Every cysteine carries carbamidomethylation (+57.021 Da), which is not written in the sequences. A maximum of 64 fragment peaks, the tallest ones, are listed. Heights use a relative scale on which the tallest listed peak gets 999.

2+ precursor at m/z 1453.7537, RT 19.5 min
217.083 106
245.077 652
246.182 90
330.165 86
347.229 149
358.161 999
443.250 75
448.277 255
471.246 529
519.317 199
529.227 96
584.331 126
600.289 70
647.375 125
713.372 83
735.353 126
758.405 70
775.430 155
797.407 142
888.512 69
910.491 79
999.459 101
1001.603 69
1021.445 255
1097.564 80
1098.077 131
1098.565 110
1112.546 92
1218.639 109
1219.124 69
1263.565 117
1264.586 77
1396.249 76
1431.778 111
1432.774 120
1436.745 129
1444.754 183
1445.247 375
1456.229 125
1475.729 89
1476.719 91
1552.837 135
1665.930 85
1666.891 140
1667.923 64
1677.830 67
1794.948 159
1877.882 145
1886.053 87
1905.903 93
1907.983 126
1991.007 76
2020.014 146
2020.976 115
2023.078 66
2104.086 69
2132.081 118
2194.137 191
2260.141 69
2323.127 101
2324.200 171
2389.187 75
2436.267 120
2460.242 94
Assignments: y2 +VK at 246.182, y3 +T at 347.229, y4 +T at 448.277, y5 +A at 519.317, y6 +Q at 647.375, y7 +Q at 775.430, y8 +I at 888.512, y9 +L at 1001.603, y14 at 1431.778, y17 +E[Cation:Na]LV at 1794.948, y19 +DI at 2023.078, y21 +GN at 2194.137, y21(2+) at 1097.564, y23 +LE at 2436.267, y23(2+) at 1218.639, y26(2+) +ELI at 1396.249, b2 +DE at 245.077, b3 +L at 358.161, b4 +I at 471.246, b5 +L at 584.331, b6 +E at 713.372, b9 +GND at 999.459, b10 +I at 1112.546, b11 +E[Cation:Na] at 1263.565, b13 +LV at 1475.729, b18 at 1905.903, b20 +LI at 2132.081, b21 +Q at 2260.141, y7-NH3 at 758.405, a2 at 217.083, a3 at 330.165, a4 at 443.250, a20 at 2104.086, precursor-H2O(2+) at 1444.754, precursor-NH3(2+) at 1445.247, y14 13C at 1432.774
Interpretation: DELILEGNDIELVSNSAALIQQATTVK plus a sodium ion in place of a proton (+21.982 Da), site not determined
ID confidence: 0.90
Runners-up: none in contention
Protein match: Large ribosomal subunit protein uL6 (RPL9, P32969) | Organism: Homo sapiens | Observed mass: 2905.493 Da

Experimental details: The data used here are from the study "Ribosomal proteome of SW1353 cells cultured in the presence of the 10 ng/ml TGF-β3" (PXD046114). The sample derives from Homo sapiens. Recorded for this sample: strain: SW1353; material: isolated ribosomes (cytoplasmic fraction); treatment: TGF-beta3; dose: 10 ng/ml; time: 3 days; medium: DMEM high glucose with 10% fetal calf serum; extract: sucrose cushion ribosome pellet. Enzyme: trypsin. Run on Q Exactive HF.